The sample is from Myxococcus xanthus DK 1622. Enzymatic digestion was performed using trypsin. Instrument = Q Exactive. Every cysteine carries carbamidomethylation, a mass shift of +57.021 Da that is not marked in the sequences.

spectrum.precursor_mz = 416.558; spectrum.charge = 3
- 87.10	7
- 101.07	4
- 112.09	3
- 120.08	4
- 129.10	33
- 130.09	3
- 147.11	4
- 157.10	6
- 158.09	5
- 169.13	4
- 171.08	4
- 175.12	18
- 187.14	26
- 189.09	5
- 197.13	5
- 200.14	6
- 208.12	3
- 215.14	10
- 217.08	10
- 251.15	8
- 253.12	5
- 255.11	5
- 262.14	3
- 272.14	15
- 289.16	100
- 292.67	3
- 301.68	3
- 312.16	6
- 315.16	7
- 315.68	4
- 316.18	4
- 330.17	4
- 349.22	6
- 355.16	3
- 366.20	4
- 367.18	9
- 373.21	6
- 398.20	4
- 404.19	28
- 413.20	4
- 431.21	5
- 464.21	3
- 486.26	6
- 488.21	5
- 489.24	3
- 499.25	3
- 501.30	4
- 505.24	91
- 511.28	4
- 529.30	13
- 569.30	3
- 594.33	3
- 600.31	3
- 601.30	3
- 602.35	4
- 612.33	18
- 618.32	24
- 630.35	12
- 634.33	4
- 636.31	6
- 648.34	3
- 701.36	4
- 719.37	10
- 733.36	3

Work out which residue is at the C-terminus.
Arginine (R).

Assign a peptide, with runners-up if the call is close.
AKDTLTITDNR [98%]

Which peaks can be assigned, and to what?
* 289.16 = y2
* 505.24 = y4
* 404.19 = y3
* 187.14 = TL-CO internal
* 618.32 = y5
* 175.12 = y1
* 612.33 = b6-H2O
* 272.14 = y2-NH3
* 529.30 = b5
* 630.35 = b6
* 215.14 = TL internal
* 719.37 = y6
* 217.08 = DT internal
* 315.16 = b3
* 200.14 = b2
* 312.16 = DTL-H2O internal
* 253.12 = y4(2+)
* 158.09 = y1-NH3
* 197.13 = TL-H2O internal
* 431.21 = DTLT internal
* 189.09 = DT-CO internal
* 488.21 = y4-NH3
* 398.20 = b4-H2O
* 501.30 = a5
* 602.35 = a6
* 330.17 = DTL internal
* 511.28 = b5-H2O
* 701.36 = y6-H2O
* 315.68 = b6(2+)
* 600.31 = y5-H2O
* 112.09 = imm. R-NH3

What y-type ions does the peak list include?
y1, y2, y3, y4, y5 and y6.

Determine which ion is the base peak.
The ion y2 accounts for m/z 289.16: the last 2 residues (NR), charge 1+.